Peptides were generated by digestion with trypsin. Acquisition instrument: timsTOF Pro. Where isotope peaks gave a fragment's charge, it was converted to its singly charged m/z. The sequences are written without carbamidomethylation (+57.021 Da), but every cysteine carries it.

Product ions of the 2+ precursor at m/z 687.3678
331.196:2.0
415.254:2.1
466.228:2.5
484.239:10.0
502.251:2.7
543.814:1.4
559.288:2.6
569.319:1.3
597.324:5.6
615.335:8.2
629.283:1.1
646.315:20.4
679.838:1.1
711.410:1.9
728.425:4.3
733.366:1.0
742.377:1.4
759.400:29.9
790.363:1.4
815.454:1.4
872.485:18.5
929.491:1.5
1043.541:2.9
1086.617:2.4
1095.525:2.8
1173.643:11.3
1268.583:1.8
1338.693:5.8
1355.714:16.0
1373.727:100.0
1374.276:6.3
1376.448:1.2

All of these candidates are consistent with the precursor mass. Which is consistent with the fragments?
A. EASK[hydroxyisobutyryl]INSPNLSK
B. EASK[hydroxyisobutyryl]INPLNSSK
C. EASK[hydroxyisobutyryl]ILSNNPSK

EASK[hydroxyisobutyryl]ILSNNPSK (C).

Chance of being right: 0.90
Labelled peaks:
mz,ion
1373.727,precursor
759.400,y7
646.315,y6
872.485,y8
1173.643,y10
484.239,b4-H2O
615.335,b5
597.324,b5-H2O
728.425,b6
1043.541,b9
502.251,b4
559.288,y5
1086.617,y9
415.254,internal-SK[hydroxyisobutyryl]I
331.196,y3
929.491,b8
742.377,y7-NH3
543.814,y9²⁺
815.454,b7
629.283,y6-NH3